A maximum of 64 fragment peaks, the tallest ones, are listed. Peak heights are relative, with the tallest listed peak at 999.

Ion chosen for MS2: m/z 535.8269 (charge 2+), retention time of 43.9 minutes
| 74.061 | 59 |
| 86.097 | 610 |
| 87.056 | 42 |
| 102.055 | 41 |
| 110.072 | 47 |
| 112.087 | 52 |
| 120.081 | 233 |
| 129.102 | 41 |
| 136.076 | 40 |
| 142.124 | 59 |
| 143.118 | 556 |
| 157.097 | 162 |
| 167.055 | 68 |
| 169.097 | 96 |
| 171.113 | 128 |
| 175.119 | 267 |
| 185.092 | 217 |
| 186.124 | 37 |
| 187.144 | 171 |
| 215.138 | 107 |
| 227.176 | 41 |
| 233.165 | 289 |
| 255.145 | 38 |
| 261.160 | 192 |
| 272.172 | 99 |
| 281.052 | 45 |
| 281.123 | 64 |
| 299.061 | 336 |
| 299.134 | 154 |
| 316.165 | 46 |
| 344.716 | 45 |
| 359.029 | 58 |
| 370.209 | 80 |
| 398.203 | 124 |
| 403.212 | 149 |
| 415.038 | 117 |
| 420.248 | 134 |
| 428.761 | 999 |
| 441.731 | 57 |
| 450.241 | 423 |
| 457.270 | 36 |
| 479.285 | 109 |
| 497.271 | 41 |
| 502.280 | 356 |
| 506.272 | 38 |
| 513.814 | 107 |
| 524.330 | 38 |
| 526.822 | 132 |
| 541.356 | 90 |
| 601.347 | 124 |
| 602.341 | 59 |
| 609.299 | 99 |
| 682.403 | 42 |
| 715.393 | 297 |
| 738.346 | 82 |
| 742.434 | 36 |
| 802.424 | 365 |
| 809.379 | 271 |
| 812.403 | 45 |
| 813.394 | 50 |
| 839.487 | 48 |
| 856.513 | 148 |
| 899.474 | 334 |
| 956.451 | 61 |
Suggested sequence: LTPAFPLRR [0.98]
Molecular formula: C50H83N15O11; Calculated mass: 1069.6396 Da; Error: -0.4 ppm; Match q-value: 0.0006; From protein: Phosphomethylpyrimidine synthase (thiC, A1B684); Position in protein: 100-108; Taxon: Paracoccus denitrificans; Observed mass: 1069.639 Da; Order not fixed by the main ion series: P3-A4, P6-R8
Peak identities:
  175.119 y1
  541.356 y4
  344.716 y5 2+
  856.513 y7
  428.761 y7 2+
  479.285 y8 2+
  215.138 b2
  524.330 y4-NH3
  742.434 y6-NH3
  839.487 y7-NH3
  420.248 y7-NH3 2+
  187.144 a2
  526.822 prec-H2O 2+
  316.165 PAF internal
  682.403 PAFPLR internal
  74.061 immonium T
  86.097 immonium L/I
  112.087 immonium R-NH3
  120.081 immonium F
Probably mixed in: LFAEGETFR, charge 2, m/z 535.27; its peaks: b2 261.160, y5 609.299, y6 738.346, y7 809.379, y8 956.451

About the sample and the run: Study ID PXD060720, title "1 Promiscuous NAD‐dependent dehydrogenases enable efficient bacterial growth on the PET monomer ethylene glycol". organism=Paracoccus denitrificans SD1. Experimental condition: material: cells. The protease used was trypsin. Acquired on Orbitrap Exploris 480 with HCD.